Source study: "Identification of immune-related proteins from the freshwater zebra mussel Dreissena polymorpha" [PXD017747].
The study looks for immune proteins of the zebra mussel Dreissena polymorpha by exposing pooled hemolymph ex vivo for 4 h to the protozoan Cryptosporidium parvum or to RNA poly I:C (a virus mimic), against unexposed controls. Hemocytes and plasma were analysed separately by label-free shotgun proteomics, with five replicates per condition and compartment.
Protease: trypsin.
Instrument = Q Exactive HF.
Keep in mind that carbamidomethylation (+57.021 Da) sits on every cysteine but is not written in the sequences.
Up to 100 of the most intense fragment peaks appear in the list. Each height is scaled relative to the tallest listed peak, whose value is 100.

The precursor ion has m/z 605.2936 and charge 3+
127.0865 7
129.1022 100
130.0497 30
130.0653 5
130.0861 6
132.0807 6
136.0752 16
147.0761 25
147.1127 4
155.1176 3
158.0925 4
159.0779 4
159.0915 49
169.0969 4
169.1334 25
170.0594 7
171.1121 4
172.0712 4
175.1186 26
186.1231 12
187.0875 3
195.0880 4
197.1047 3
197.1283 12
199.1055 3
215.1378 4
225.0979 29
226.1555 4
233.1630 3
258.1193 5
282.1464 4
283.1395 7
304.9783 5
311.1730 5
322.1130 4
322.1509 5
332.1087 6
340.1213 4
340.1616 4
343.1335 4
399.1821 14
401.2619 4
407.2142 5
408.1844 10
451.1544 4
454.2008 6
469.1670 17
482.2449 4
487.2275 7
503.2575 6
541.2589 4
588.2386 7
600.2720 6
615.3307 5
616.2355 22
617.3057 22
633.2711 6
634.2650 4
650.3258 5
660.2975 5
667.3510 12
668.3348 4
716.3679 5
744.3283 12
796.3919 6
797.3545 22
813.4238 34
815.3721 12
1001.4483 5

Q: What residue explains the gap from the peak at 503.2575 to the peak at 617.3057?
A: Delta = 114.0482; match: asparagine (N) (residue mass 114.0429).

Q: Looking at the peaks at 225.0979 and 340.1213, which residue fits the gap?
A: The observed gap, 115.0234, agrees with the residue mass of aspartate (D), 115.0269.

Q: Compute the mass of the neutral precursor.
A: (m/z − 1.00728) × 3 = 1812.859 Da.

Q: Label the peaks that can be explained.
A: y1-NH3 = 130.0497, y1 = 147.0761, immonium W = 159.0915, PV-CO internal = 169.1334, NG internal = 172.0712, GK internal = 186.1231, a2 = 197.1047, PV internal = 197.1283, b2 = 225.0979, PVN internal = 311.1730, b3-H2O = 322.1130, SDE internal = 332.1087, b3 = 340.1213, NGNG internal = 343.1335, b7-H2O^2 = 399.1821, y8^2 = 407.2142, b7^2 = 408.1844, b4-H2O = 451.1544, b4 = 469.1670, y5 = 503.2575, a5 = 588.2386, y6-NH3 = 600.2720, b5 = 616.2355, y6 = 617.3057, y7 = 716.3679, b6 = 744.3283, y8-NH3 = 796.3919, b7-H2O = 797.3545, y8 = 813.4238, b7 = 815.3721, b8 = 1001.4483

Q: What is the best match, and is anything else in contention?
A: HSDEFKAWPVNGNGKQ, probability 99%

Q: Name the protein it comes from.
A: glutathione transferase (DPMN_049577, A0A9D4CEL0), residues 358 to 373; the same sequence is also encoded elsewhere (other genes: 1).

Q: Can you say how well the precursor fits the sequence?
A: The calculated value is m/z 605.2921, and the resulting error is +2.5 ppm.

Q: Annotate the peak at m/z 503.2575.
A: Peak m/z 503.2575 -> y5: the last 5 residues (GNGKQ), charge 1+.

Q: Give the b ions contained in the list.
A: b2, b3, b4, b5, b6, b7 and b8.